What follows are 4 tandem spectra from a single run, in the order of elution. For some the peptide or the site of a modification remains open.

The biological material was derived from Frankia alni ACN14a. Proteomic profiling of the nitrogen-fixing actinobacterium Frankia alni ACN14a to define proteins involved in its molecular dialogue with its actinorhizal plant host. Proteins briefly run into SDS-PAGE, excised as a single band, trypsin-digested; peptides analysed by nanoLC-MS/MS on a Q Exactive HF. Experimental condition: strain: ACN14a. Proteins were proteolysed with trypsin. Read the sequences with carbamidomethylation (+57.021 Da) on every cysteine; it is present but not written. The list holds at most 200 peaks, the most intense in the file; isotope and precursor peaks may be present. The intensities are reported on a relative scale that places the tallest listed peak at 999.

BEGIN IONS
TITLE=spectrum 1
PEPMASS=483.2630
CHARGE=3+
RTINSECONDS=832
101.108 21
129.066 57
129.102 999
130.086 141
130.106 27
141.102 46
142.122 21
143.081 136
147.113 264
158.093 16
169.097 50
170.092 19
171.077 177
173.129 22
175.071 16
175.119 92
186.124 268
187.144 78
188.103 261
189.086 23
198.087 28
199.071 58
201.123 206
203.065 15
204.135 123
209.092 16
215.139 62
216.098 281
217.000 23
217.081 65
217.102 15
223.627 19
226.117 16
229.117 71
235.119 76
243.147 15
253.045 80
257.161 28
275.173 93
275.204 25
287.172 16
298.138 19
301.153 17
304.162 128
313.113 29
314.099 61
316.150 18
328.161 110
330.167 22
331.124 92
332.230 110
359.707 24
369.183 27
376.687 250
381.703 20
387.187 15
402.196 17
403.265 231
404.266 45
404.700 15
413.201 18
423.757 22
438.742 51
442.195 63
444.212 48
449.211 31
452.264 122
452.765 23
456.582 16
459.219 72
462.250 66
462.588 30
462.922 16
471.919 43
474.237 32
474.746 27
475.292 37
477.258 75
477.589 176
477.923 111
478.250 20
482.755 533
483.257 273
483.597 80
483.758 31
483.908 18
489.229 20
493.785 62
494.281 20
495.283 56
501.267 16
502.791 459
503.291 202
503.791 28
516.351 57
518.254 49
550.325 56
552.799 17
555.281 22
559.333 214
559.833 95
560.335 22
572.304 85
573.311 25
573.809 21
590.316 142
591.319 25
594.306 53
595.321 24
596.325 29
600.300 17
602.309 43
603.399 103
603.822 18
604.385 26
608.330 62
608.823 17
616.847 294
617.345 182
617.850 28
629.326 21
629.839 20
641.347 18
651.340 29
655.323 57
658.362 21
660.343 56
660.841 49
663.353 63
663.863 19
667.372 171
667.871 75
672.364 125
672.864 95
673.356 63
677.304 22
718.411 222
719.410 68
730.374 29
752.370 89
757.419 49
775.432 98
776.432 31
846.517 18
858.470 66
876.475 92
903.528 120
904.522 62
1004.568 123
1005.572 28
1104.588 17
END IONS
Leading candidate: none found
Observed mass: 1446.767 Da

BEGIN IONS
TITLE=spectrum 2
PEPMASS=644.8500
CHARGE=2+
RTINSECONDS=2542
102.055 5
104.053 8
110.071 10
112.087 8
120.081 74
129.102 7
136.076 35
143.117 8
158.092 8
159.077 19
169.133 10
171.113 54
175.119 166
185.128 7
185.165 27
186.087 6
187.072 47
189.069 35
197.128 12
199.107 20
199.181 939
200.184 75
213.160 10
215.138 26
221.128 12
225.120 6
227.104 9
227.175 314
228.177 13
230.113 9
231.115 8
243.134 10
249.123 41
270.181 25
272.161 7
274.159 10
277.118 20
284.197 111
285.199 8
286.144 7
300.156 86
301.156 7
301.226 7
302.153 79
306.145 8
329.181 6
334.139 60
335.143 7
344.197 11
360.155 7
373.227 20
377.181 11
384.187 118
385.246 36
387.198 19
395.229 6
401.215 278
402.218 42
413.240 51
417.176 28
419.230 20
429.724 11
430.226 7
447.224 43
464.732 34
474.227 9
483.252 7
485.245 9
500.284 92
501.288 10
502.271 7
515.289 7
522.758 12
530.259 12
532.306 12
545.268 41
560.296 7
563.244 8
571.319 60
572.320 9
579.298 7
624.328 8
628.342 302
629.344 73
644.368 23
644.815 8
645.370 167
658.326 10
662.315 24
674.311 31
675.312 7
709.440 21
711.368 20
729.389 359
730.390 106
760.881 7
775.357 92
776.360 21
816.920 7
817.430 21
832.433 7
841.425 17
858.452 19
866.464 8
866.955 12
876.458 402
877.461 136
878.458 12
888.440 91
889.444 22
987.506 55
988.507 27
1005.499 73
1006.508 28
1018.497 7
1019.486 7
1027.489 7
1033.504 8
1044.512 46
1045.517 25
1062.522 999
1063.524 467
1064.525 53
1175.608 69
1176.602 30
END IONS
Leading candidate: IIGEFTGAVPER
Probability correct: 0.99
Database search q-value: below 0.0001
Observed mass: 1287.685 Da
Fragment ions:
* 102.055 = imm. E
* 112.087 = imm. R-NH3
* 120.081 = imm. F
* 143.117 = internal-IG-CO
* 158.092 = y1-NH3
* 159.077 = internal-TG
* 169.133 = internal-VP-CO
* 171.113 = internal-IG
* 175.119 = y1
* 187.072 = internal-GE
* 197.128 = internal-VP
* 199.107 = internal-PE-CO
* 199.181 = a2
* 200.184 = a2 M+1
* 221.128 = internal-FT-CO
* 227.104 = internal-PE
* 227.175 = b2
* 228.177 = b2 M+1
* 230.113 = internal-TGA
* 231.115 = internal-FT-H2O
* 249.123 = internal-FT
* 277.118 = internal-EF
* 284.197 = b3
* 285.199 = b3 M+1
* 300.156 = internal-IGE
* 301.156 = internal-IGE M+1
* 306.145 = internal-FTG
* 329.181 = internal-TGAV
* 334.139 = internal-GEF
* 335.143 = internal-GEF M+1
* 377.181 = internal-FTGA
* 384.187 = y3-NH3
* 385.246 = a4
* 395.229 = b4-H2O
* 401.215 = y3
* 402.218 = y3 M+1
* 413.240 = b4
* 429.724 = y8-H2O++
* 430.226 = y8-H2O++ M+1
* 447.224 = internal-IGEF
* 483.252 = y4-NH3
* 500.284 = y4
* 501.288 = y4 M+1
* 522.758 = y10-H2O++
* 571.319 = y5
* 572.320 = y5 M+1
* 579.298 = y11-H2O++
* 628.342 = y6
* 629.344 = y6 M+1
* 729.389 = y7
* 730.390 = y7 M+1
* 858.452 = y8-H2O
* 876.458 = y8
* 877.461 = y8 M+1
* 878.458 = y8 M+2
* 1005.499 = y9
* 1006.508 = y9 M+1
* 1044.512 = y10-H2O
* 1045.517 = y10-H2O M+1
* 1062.522 = y10
* 1063.524 = y10 M+1
* 1064.525 = y10 M+2
* 1175.608 = y11
* 1176.602 = y11 M+1

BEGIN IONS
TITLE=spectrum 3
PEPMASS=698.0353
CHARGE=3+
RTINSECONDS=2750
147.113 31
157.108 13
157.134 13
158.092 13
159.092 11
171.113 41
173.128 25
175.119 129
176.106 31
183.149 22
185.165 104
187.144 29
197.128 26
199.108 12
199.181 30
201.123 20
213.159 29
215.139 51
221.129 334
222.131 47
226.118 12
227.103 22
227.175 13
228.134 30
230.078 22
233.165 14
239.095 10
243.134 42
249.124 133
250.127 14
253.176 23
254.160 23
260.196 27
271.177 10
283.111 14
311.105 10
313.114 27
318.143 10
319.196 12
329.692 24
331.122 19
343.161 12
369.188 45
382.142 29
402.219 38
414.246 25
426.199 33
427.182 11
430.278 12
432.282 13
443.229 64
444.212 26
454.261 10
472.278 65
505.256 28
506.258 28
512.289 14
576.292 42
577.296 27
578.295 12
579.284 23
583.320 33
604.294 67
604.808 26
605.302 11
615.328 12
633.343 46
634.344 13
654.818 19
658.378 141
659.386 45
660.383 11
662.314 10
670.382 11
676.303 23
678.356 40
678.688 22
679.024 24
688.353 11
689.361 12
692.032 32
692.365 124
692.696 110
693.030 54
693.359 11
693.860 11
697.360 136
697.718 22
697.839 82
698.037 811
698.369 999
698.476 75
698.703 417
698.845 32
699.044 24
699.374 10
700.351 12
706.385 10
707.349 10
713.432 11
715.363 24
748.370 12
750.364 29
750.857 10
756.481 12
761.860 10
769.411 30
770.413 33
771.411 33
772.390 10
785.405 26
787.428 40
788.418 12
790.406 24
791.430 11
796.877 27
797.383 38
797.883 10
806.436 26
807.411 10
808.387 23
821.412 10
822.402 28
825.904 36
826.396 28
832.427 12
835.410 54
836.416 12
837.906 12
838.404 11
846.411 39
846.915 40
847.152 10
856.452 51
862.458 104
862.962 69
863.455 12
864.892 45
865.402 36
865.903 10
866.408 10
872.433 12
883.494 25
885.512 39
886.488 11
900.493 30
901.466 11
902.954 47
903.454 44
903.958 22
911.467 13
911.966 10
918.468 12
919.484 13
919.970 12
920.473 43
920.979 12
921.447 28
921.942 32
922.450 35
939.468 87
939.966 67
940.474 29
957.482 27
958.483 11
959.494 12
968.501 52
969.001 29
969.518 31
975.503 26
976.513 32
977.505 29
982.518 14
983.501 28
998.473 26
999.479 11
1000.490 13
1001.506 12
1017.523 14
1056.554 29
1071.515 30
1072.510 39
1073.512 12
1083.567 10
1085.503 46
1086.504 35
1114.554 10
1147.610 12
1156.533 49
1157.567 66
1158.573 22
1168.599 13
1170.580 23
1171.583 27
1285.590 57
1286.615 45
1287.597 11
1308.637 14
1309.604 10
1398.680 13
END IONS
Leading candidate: RPDGSYIRFDENAAVLIR
Probability correct: 0.99
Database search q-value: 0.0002
Observed mass: 2091.084 Da
Fragment ions:
* 157.108 = y1-H2O
* 158.092 = y1-NH3
* 175.119 = y1
* 254.160 = b2
* 271.177 = y2-NH3
* 369.188 = b3
* 604.294 = b10++
* 676.303 = b6
* 692.032 = precursor-H2O+++
* 692.365 = precursor-NH3+++
* 692.696 = precursor-NH3+++ M+1
* 693.030 = precursor-NH3+++ M+2
* 693.359 = precursor-NH3+++ M+3
* 698.037 = precursor+++
* 698.369 = precursor+++ M+1
* 698.703 = precursor+++ M+2
* 756.481 = y7
* 796.877 = b14++
* 797.383 = b14++ M+1
* 797.883 = b14++ M+2
* 837.906 = b15-NH3++
* 838.404 = b15-NH3++ M+1
* 846.411 = b15++
* 846.915 = b15++ M+1
* 862.458 = y15++
* 862.962 = y15++ M+1
* 885.512 = y8
* 902.954 = b16++
* 903.454 = b16++ M+1
* 903.958 = b16++ M+2
* 911.467 = y16-NH3++
* 911.966 = y16-NH3++ M+1
* 919.970 = y16++
* 959.494 = b17++
* 968.501 = y17++
* 969.001 = y17++ M+1
* 1147.610 = y10
Apparently also in the isolation window: VLGGIGGEVHVDADAGPDALAR (3+), giving b2 213.159, y4 430.278, y7 699.374, y8 770.413, y12 1170.580

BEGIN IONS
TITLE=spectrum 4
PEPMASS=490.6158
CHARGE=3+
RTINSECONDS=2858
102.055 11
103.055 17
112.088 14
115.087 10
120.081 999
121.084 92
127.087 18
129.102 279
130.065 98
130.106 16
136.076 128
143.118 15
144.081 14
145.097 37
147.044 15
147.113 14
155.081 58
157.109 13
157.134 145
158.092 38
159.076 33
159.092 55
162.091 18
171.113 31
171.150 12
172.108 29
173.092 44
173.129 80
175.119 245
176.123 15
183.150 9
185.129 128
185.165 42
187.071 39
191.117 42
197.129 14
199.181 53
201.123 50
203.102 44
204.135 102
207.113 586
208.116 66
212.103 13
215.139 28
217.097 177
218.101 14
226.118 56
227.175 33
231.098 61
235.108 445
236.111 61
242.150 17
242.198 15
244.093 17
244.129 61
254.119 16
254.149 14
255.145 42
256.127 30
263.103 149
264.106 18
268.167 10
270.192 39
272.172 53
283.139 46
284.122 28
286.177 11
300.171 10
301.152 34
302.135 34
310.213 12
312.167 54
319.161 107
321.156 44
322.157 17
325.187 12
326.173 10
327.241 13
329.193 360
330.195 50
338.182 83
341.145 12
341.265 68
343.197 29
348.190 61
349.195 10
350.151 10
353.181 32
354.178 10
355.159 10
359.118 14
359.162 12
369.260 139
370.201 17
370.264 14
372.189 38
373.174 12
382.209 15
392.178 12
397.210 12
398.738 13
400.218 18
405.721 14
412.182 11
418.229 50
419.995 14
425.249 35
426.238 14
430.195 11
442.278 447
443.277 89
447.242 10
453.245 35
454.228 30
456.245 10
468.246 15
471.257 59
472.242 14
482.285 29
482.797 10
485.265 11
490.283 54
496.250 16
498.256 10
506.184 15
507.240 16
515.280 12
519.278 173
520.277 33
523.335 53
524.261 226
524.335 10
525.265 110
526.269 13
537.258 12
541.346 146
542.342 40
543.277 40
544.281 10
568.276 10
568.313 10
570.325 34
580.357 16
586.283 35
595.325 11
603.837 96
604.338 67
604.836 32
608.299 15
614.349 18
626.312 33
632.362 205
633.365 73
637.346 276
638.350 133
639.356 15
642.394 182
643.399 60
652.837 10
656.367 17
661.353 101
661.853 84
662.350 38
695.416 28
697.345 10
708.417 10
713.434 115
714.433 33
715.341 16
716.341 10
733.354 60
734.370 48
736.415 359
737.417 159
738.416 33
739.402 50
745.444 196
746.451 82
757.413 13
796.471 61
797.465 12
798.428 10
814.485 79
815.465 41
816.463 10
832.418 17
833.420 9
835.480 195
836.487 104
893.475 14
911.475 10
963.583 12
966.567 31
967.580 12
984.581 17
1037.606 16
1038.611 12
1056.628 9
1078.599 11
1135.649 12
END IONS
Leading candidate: IATEAGLTATVLGPR
Probability correct: 0.99
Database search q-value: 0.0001
Observed mass: 1468.826 Da
Fragment ions:
* 102.055 = imm. E
* 112.088 = imm. R-NH3
* 157.109 = y1-H2O
* 157.134 = a2
* 158.092 = y1-NH3
* 175.119 = y1
* 176.123 = y1 M+1
* 185.129 = b2
* 242.150 = internal-AGL
* 255.145 = y2-NH3
* 268.167 = b3-H2O
* 272.172 = y2
* 284.122 = internal-ATE-H2O
* 286.177 = b3
* 302.135 = internal-ATE
* 312.167 = y3-NH3
* 329.193 = y3
* 330.195 = y3 M+1
* 343.197 = internal-AGLT
* 373.174 = internal-ATEA
* 397.210 = b4-H2O
* 398.738 = y8-H2O++
* 425.249 = y4-NH3
* 442.278 = y4
* 443.277 = y4 M+1
* 468.246 = b5-H2O
* 515.280 = a6
* 541.346 = y5
* 543.277 = b6
* 544.281 = b6 M+1
* 642.394 = y6
* 643.399 = y6 M+1
* 656.367 = b7
* 695.416 = y7-H2O
* 713.434 = y7
* 714.433 = y7 M+1
* 739.402 = b8-H2O
* 757.413 = b8
* 796.471 = y8-H2O
* 814.485 = y8
* 911.475 = b10-H2O
* 966.567 = y10-H2O
* 984.581 = y10
* 1037.606 = y11-H2O
* 1038.611 = y11-H2O M+1